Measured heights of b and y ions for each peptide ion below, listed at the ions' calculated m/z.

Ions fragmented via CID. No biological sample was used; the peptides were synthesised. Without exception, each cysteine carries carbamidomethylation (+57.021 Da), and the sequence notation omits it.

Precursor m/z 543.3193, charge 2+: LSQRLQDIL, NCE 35
201.123 9 b2
243.145 1 b4(2+)
245.186 5 y2
299.687 1 b5(2+)
329.182 1 b3
360.213 3 y3
363.716 2 b6(2+)
379.232 1 y6(2+)
421.230 38 b7(2+)
443.261 2 y7(2+)
477.772 100 b8(2+)
485.283 4 b4
486.777 5 y8(2+)
488.271 3 y4
598.367 7 b5
601.356 2 y5
726.426 22 b6
757.457 2 y6
841.453 24 b7
885.515 4 y7
954.537 7 b8
972.547 1 y8

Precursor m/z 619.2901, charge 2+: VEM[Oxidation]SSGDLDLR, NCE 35
175.119 1 y1
229.118 16 b2
288.203 57 y2
316.174 1 y5(2+)
376.154 22 b3
388.201 1 y7(2+)
403.230 26 y3
431.717 1 y8(2+)
463.186 12 b4
505.235 94 y9(2+)
516.314 26 y4
550.218 20 b5
569.756 32 y10(2+)
607.239 5 b6
631.341 15 y5
688.362 86 y6
722.266 20 b7
775.394 50 y7
835.350 12 b8
862.427 100 y8
950.377 37 b9
1009.462 70 y9
1063.461 6 b10
1138.505 2 y10

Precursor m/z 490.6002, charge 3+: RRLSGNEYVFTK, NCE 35
147.113 6 y1
157.108 1 b2(2+)
248.160 17 y2
257.166 1 b4(2+)
285.677 1 b5(2+)
313.210 1 b2
329.184 1 y5(2+)
342.699 3 b6(2+)
393.705 6 y6(2+)
395.229 15 y3
407.220 53 b7(2+)
494.297 1 y4
513.326 1 b4
522.753 1 y9(2+)
538.286 68 b9(2+)
570.347 1 b5
579.295 1 y10(2+)
611.820 100 b10(2+)
657.346 9 y11(2+)
657.361 9 y5
662.344 54 b11(2+)
684.390 1 b6
786.403 1 y6
813.433 1 b7
900.446 1 y7
957.468 1 y8
976.496 1 b8
1044.500 1 y9
1075.564 1 b9

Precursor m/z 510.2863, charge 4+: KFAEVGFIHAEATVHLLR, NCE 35
174.108 1 b3(2+)
175.119 8 y1
180.120 1 y4(3+)
201.147 12 y3(2+)
213.143 2 y5(3+)
246.826 1 y6(3+)
269.677 37 y4(2+)
276.171 5 b2
288.163 18 b5(2+)
288.203 18 y2
319.211 6 y5(2+)
337.198 1 y9(3+)
343.855 1 b9(3+)
347.208 7 b3
367.534 2 b10(3+)
369.735 3 y6(2+)
382.884 59 y10(3+)
401.287 48 y3
405.253 27 y7(2+)
410.549 3 b11(3+)
420.579 12 y11(3+)
434.228 3 b12(3+)
446.750 12 b8(2+)
469.602 13 y12(3+)
469.775 13 y8(2+)
476.250 11 b4
488.609 21 y13(3+)
500.933 53 b14(3+)
505.293 6 y9(2+)
515.279 6 b9(2+)
521.632 37 y14(3+)
538.346 38 y4
546.619 22 b15(3+)
550.798 11 b10(2+)
564.646 32 y15(3+)
573.823 55 y10(2+)
575.319 7 b5
584.314 5 b16(3+)
588.325 45 y16(3+)
615.319 14 b11(2+)
622.009 7 b17(3+)
630.365 24 y11(2+)
632.340 19 b6
637.348 100 y17(3+)
637.414 100 y5
650.838 22 b12(2+)
701.362 20 b13(2+)
703.899 16 y12(2+)
732.410 89 y13(2+)
738.462 10 y6
750.896 8 b14(2+)
779.409 20 b7
781.944 80 y14(2+)
809.499 11 y7
819.425 3 b15(2+)
846.465 62 y15(2+)
881.984 21 y16(2+)
892.493 17 b8
932.509 1 b17(2+)
938.542 8 y8
955.518 1 y17(2+)
1009.579 6 y9
1029.552 1 b9
1146.638 3 y10
1259.722 1 y11

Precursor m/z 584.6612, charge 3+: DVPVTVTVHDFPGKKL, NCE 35
194.650 1 y3(2+)
215.103 4 b2
223.160 1 y4(2+)
260.197 1 y2
312.155 1 b3
345.221 1 y6(2+)
388.292 1 y3
411.224 1 b4
445.313 1 y4
471.264 3 y8(2+)
532.275 1 b10(2+)
542.366 1 y5
571.322 2 y10(2+)
605.809 1 b11(2+)
611.340 1 b6
620.856 1 y11(2+)
654.335 1 b12(2+)
671.380 4 y12(2+)
689.434 1 y6
712.388 1 b7
720.914 4 y13(2+)
746.893 1 b14(2+)
769.440 100 y14(2+)
804.461 1 y7
810.941 4 b15(2+)
811.456 4 b8
818.975 1 y15(2+)
941.520 1 y8
948.515 1 b9
1040.589 1 y9
1063.542 1 b10
1141.636 1 y10
1210.610 1 b11
1240.705 1 y11

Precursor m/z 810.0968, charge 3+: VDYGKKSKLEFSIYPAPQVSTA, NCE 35
278.135 2 y3
282.145 1 b5(2+)
346.192 1 b6(2+)
377.203 2 y4
378.166 1 b3
389.708 1 b7(2+)
435.187 1 b4
453.756 1 b8(2+)
505.262 2 y5
510.298 1 b9(2+)
563.282 1 b5
574.819 2 b10(2+)
602.314 16 y6
648.353 5 b11(2+)
673.352 2 y7
691.377 3 b6
691.869 4 b12(2+)
748.411 34 b13(2+)
770.404 34 y8
778.409 8 b7
829.943 40 b14(2+)
869.457 3 y16(2+)
878.469 5 b15(2+)
906.504 4 b8
913.988 100 b16(2+)
933.468 14 y9
933.504 14 y17(2+)
962.514 6 b17(2+)
997.552 2 y18(2+)
1019.588 3 b9
1026.544 74 b18(2+)
1046.552 1 y10
1076.078 97 b19(2+)
1107.594 1 y20(2+)
1119.594 39 b20(2+)
1133.584 2 y11
1148.631 1 b10
1165.107 1 y21(2+)
1170.118 1 b21(2+)
1280.652 1 y12
1295.699 1 b11
1382.731 1 b12
1409.695 1 y13
1495.816 1 b13
1522.779 1 y14
1658.879 1 b14
1826.969 1 b16

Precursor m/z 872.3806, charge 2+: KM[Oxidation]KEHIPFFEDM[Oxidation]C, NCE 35
276.138 1 b2
326.084 10 y2
392.213 2 b6(2+)
404.233 2 b3
441.111 4 y3
514.273 2 b8(2+)
533.275 2 b4
570.153 3 y4
606.247 4 y9(2+)
652.329 4 b10(2+)
670.334 9 b5
670.768 9 y10(2+)
709.842 12 b11(2+)
717.222 12 y5
783.360 96 b12(2+)
783.418 96 b6
808.333 33 y12(2+)
864.290 5 y6
880.471 2 b7
961.343 100 y7
1027.539 11 b8
1074.427 8 y8
1174.608 6 b9
1211.486 5 y9
1303.650 7 b10
1340.529 3 y10
1418.677 14 b11
1468.624 2 y11
1565.713 2 b12
1615.659 1 y12

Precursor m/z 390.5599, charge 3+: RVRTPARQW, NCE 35
205.097 28 y1
206.643 88 b3(2+)
256.177 18 b2
257.166 57 b4(2+)
305.693 2 b5(2+)
333.156 14 y2
341.211 13 b6(2+)
412.278 3 b3
419.262 83 b7(2+)
457.751 11 y7(2+)
483.291 5 b8(2+)
489.257 21 y3
507.286 33 y8(2+)
513.326 3 b4
560.294 39 y4
610.378 1 b5
657.347 100 y5
681.415 2 b6
758.394 20 y6
914.495 1 y7

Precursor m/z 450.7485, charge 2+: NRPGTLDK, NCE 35
147.113 17 y1
213.116 2 b4(2+)
262.140 24 y2
263.640 1 b5(2+)
267.150 1 y5(2+)
271.151 35 b2
320.182 2 b6(2+)
368.204 2 b3
375.224 9 y3
393.727 8 y7(2+)
425.226 5 b4
476.271 2 y4
526.273 14 b5
533.293 2 y5
630.346 54 y6
639.357 45 b6
754.384 100 b7
786.447 2 y7

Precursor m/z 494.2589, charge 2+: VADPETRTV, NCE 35
171.113 17 b2
219.134 2 y2
286.140 46 b3
303.166 1 y5(2+)
351.693 52 y6(2+)
375.235 4 y3
383.193 1 b4
385.196 1 b7(2+)
409.206 80 y7(2+)
435.719 15 b8(2+)
444.725 8 y8(2+)
476.283 15 y4
512.235 3 b5
605.325 6 y5
613.283 2 b6
702.378 100 y6
769.384 4 b7
817.405 54 y7
870.432 2 b8
888.442 6 y8

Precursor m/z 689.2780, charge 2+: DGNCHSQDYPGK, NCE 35
204.134 4 y2
287.099 2 b3
301.187 49 y3
336.114 3 b6(2+)
400.143 1 b7(2+)
447.129 7 b4
457.656 2 b8(2+)
464.250 89 y4
466.217 1 y8(2+)
539.188 2 b9(2+)
546.232 6 y9(2+)
579.277 8 y5
584.188 15 b5
587.715 3 b10(2+)
603.254 11 y10(2+)
616.225 3 b11(2+)
631.765 44 y11(2+)
671.220 44 b6
707.336 8 y6
794.368 22 y7
799.279 13 b7
914.306 100 b8
931.427 14 y8
1077.369 69 b9
1091.458 4 y9
1174.422 1 b10
1205.500 1 y10
1231.443 4 b11

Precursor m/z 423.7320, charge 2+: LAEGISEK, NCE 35
147.113 5 y1
185.128 35 b2
238.639 1 y4(2+)
267.150 1 y5(2+)
276.155 2 y2
314.171 8 b3
331.671 3 y6(2+)
363.187 11 y3
371.193 3 b4
476.271 4 y4
484.277 5 b5
533.293 24 y5
571.309 5 b6
662.336 100 y6
700.351 4 b7
733.373 20 y7